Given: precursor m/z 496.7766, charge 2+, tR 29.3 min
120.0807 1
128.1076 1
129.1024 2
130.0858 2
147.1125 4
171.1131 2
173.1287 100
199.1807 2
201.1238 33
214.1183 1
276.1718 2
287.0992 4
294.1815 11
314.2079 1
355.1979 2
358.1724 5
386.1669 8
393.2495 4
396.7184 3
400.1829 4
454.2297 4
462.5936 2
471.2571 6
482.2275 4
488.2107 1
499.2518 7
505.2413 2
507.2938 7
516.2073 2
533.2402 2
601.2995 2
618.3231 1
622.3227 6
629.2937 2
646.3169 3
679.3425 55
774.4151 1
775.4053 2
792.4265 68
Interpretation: SLLGDNVFK - 99%
Elemental formula: C45H73N11O14 | Error: +4.8 ppm | Share of listed intensity explained: 87% | Bonds covered: 7 of 8 | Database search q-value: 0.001 | Protein match: Elongation factor 1-alpha (tuf, Q6LXI1) | Organism: Methanococcus maripaludis | Precursor neutral mass: 991.539 Da | Order taken from the database: S1-L2
Peak assignments:
y1 147.1125
y2 294.1815
y3 393.2495
y4 507.2938
y5 622.3227
y6 679.3425
y7 792.4265
y7++ 396.7184
b2 201.1238
b3 314.2079
y1-H2O 129.1024
y1-NH3 130.0858
y2-H2O 276.1718
y7-H2O 774.4151
y7-NH3 775.4053
a2 173.1287
internal LG 171.1131
internal NV 214.1183
internal GDN 287.0992
internal GDNV 386.1669
internal LGDN 400.1829
imm F 120.0807

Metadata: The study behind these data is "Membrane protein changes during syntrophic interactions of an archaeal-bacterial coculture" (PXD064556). Species listed for the study: Nitratidesulfovibrio vulgaris str. Hildenborough and Methanococcus maripaludis S2. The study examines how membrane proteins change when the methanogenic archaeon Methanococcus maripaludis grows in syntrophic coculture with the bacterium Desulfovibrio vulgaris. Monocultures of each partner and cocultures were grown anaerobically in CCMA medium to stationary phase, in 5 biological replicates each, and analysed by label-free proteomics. Recorded for this sample: treatment: monoculture; material: whole cells; medium: CCMA medium, anaerobic, 37 °C; time: stationary phase. The digest was prepared with trypsin. Instrument and fragmentation method: Orbitrap Exploris 480, HCD.